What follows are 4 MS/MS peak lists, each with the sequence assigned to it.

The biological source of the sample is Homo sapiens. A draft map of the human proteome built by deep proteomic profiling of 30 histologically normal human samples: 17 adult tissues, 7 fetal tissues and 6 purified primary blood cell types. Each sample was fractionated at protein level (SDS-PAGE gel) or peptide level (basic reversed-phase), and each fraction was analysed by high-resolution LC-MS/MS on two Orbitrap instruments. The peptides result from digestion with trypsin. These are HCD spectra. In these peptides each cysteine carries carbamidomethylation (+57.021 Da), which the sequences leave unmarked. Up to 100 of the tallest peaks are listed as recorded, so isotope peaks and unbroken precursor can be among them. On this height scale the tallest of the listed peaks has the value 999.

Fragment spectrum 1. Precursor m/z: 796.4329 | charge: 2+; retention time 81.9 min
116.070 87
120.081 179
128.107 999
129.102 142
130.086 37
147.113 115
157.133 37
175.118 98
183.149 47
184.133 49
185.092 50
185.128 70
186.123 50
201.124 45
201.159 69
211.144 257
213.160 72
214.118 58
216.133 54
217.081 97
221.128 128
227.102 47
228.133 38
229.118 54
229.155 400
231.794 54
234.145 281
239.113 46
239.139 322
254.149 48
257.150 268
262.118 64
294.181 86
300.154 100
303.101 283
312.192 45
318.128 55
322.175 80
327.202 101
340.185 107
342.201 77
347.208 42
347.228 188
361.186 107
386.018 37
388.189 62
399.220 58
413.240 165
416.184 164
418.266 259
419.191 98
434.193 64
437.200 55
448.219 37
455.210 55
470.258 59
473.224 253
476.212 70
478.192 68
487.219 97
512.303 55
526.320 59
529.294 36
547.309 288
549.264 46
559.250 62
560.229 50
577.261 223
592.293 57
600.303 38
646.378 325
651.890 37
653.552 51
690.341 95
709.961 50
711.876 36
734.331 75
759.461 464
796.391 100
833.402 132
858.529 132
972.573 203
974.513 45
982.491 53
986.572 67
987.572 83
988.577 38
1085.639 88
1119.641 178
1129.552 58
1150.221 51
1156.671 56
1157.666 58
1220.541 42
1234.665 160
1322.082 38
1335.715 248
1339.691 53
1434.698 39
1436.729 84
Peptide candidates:
1) (ac)-LTTDFNVIVEALSK (confidence 0.99)
Assigned peaks: 120.081 is immonium F, 128.107 is a1, 129.102 is y1-H2O, 130.086 is y1-NH3, 147.113 is y1, 157.133 is int(AL-CO), 185.128 is int(AL), 186.123 is int(NV-CO), 201.124 is int(LS), 213.160 is int(VI), 214.118 is int(NV), 216.133 is y2-H2O, 217.081 is int(TD), 229.118 is int(VE), 229.155 is a2, 234.145 is y2, 239.139 is b2-H2O, 257.150 is b2, 262.118 is int(FN), 300.154 is int(VEA), 318.128 is int(TTD), 327.202 is int(NVI), 340.185 is b3-H2O, 342.201 is int(IVE), 347.228 is y3, 361.186 is int(FNV), 413.240 is int(IVEA), 418.266 is y4, 455.210 is b4-H2O, 473.224 is b4, 476.212 is int(DFNV), 478.192 is int(TDFN), 529.294 is y5-H2O, 547.309 is y5, 646.378 is y6, 734.331 is b6, 759.461 is y7, 833.402 is b7, 858.529 is y8, 972.573 is y9, 1119.641 is y10, 1234.665 is y11, 1335.715 is y12

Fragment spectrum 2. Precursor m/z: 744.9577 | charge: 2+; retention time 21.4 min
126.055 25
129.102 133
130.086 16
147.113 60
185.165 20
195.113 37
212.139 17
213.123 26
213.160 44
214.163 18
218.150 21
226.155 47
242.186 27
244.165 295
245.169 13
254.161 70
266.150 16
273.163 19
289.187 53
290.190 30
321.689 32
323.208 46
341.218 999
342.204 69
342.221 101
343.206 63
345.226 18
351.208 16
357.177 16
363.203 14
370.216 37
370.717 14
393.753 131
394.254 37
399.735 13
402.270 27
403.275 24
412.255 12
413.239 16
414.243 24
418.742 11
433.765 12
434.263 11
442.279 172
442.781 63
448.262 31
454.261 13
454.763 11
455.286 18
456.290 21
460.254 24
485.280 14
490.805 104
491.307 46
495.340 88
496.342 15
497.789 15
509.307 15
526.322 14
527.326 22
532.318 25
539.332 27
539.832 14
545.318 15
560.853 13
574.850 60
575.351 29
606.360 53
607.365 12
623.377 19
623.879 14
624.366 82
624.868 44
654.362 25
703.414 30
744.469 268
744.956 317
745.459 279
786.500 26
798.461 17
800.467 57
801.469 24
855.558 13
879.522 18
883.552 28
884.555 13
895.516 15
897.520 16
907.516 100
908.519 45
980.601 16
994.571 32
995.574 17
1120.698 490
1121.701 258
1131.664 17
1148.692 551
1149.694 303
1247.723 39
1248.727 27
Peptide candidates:
1) LKPRPPPPPPAPPK (confidence 0.99)
Assigned peaks: 129.102 is y1-H2O, 130.086 is y1-NH3, 147.113 is y1, 195.113 is int(PP), 226.155 is y2-H2O, 242.186 is b2, 244.165 is y2, 245.169 is y2 isotope, 254.161 is int(PR), 266.150 is int(PPA), 323.208 is y3-H2O, 341.218 is y3, 342.221 is y3 isotope, 363.203 is int(PPPA), 393.753 is b7++, 394.254 is b7++ isotope, 412.255 is y4, 433.765 is b8-NH3++, 434.263 is b8-NH3++ isotope, 442.279 is b8++, 442.781 is b8++ isotope, 460.254 is int(PPPPA), 490.805 is b9++, 491.307 is b9++ isotope, 495.340 is b4, 496.342 is b4 isotope, 497.789 is y10++, 509.307 is y5, 539.332 is b10++, 539.832 is b10++ isotope, 545.318 is int(PRPPP), 574.850 is b11++, 575.351 is b11++ isotope, 606.360 is y6, 607.365 is y6 isotope, 623.377 is b12++, 623.879 is b12++ isotope, 624.366 is y12++, 624.868 is y12++ isotope, 703.414 is y7, 744.956 is prec++, 745.459 is prec++ isotope, 786.500 is b7, 800.467 is y8, 801.469 is y8 isotope, 855.558 is a8, 883.552 is b8, 884.555 is b8 isotope, 897.520 is y9, 980.601 is b9, 994.571 is y10, 995.574 is y10 isotope, 1120.698 is a11, 1121.701 is a11 isotope, 1131.664 is b11-NH3, 1148.692 is b11, 1149.694 is b11 isotope, 1247.723 is y12, 1248.727 is y12 isotope

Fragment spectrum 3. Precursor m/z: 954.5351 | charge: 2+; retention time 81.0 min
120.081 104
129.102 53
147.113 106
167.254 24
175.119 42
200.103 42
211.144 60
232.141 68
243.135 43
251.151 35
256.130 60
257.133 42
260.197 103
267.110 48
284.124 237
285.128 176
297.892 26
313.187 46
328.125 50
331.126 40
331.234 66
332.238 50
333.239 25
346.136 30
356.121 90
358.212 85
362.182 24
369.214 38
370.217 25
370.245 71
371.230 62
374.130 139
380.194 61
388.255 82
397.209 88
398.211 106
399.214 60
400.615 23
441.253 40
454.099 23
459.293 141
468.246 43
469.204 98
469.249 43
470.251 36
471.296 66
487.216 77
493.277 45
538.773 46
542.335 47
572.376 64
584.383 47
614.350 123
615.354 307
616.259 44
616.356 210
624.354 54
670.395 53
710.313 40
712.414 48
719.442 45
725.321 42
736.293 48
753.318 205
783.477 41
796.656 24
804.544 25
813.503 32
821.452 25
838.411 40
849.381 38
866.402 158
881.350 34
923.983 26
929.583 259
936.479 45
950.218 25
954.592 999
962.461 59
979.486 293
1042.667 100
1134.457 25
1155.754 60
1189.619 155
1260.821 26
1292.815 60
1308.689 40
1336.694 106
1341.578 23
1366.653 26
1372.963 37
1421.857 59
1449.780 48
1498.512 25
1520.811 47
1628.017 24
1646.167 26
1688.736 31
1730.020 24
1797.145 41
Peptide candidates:
1) (carb)-DNTIEHLLPLFLAQLK (confidence 0.99)
Assigned peaks: 120.081 is immonium F, 129.102 is y1-H2O, 147.113 is y1, 200.103 is int(AQ), 211.144 is int(LP), 243.135 is int(IE), 251.151 is int(HL), 260.197 is y2, 267.110 is int(EH), 313.187 is int(LAQ), 346.136 is a3, 356.121 is b3-H2O, 358.212 is int(PLF), 362.182 is int(IEH-H2O), 370.245 is y3-H2O, 371.230 is y3-NH3, 374.130 is b3, 380.194 is int(IEH), 388.255 is y3, 459.293 is y4, 469.204 is b4-H2O, 471.296 is int(LPLF), 487.216 is b4, 493.277 is int(IEHL), 538.773 is b9++, 542.335 is int(PLFLA), 572.376 is y5, 616.259 is b5, 670.395 is int(PLFLAQ), 719.442 is y6, 725.321 is a6, 736.293 is b6-NH3, 753.318 is b6, 838.411 is a7, 849.381 is b7-NH3, 866.402 is b7, 929.583 is y8, 962.461 is b8-NH3, 979.486 is b8, 1042.667 is y9, 1155.754 is y10, 1189.619 is b10, 1292.815 is y11, 1308.689 is a11, 1336.694 is b11, 1421.857 is y12, 1449.780 is b12, 1520.811 is b13

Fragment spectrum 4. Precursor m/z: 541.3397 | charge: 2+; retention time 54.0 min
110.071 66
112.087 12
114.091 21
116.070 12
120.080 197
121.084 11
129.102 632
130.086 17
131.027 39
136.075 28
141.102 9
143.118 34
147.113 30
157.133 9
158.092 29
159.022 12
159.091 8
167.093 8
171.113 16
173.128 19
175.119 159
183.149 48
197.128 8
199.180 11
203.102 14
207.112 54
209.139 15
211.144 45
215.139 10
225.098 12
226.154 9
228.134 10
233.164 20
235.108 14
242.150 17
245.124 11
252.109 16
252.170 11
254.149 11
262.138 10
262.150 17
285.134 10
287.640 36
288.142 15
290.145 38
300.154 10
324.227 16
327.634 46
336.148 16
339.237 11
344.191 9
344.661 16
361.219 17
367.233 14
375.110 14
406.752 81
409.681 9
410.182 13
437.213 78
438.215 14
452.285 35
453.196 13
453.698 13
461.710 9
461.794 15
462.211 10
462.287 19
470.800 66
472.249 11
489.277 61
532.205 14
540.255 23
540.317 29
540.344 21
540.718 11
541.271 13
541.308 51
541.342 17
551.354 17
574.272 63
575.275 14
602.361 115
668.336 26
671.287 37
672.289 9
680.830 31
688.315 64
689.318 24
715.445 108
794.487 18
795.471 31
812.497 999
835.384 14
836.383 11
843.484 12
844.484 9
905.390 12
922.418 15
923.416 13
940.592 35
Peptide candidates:
1) (ac)-VKPLLQVSR (confidence 0.99)
Assigned peaks: 112.087 is immonium R-NH3, 114.091 is a1, 158.092 is y1-NH3, 175.119 is y1, 183.149 is int(PL-CO), 211.144 is int(PL), 226.154 is int(KP), 228.134 is int(QV), 242.150 is int(LQ), 245.124 is y2-NH3, 252.170 is b2-H2O, 262.150 is y2, 324.227 is int(PLL), 339.237 is a3, 344.191 is y3-NH3, 361.219 is y3, 367.233 is b3, 406.752 is y7++, 452.285 is int(PLLQ), 461.794 is y8-H2O++, 462.287 is y8-NH3++, 470.800 is y8++, 472.249 is y4-NH3, 489.277 is y4, 541.342 is prec++, 551.354 is int(PLLQV), 602.361 is y5, 715.445 is y6, 794.487 is y7-H2O, 795.471 is y7-NH3, 812.497 is y7, 940.592 is y8